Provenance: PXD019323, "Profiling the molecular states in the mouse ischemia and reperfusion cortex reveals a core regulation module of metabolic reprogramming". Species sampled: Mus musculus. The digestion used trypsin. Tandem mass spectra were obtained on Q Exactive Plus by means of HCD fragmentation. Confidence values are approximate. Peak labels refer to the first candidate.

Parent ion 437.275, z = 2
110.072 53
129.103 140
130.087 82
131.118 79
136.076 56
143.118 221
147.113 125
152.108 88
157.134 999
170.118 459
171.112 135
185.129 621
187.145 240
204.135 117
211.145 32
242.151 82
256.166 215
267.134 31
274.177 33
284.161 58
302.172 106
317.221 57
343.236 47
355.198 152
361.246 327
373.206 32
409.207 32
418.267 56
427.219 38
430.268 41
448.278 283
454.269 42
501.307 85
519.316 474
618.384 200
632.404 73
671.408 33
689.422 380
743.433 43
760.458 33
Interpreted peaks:
y(1) +K 147.11
y(2) +K[hydroxyisobutyryl] 361.25
y(3) +S 448.28
y(4) +A 519.32
y(5) +V 618.38
y(6) +A 689.42
b(2) +AL 185.13
b(3) +A 256.17
y(1)-H2O 129.10
y(1)-NH3 130.09
y(2)-H2O 343.24
y(3)-H2O 430.27
y(4)-H2O 501.31
y(6)-H2O 671.41
a(2) 157.13
int AV-CO 143.12
int AV 171.11
int AVA 242.15
int SK[hydroxyisobutyryl]-CO 274.18
int SK[hydroxyisobutyryl]-H2O 284.16
int SK[hydroxyisobutyryl] 302.17
int ASK[hydroxyisobutyryl]-H2O 355.20
int ASK[hydroxyisobutyryl] 373.21
Plausible peptides:
  ALAVASK[hydroxyisobutyryl]K 90%
Chemical formula: C39H72N10O12; Calculated mass: 872.5331 Da; Backbone bonds with an ion: 6 of 7; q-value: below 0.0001; From protein: Myosin-10 (Myh10, Q61879); Organism: Mus musculus; Residues whose order the peaks leave open: A1-L2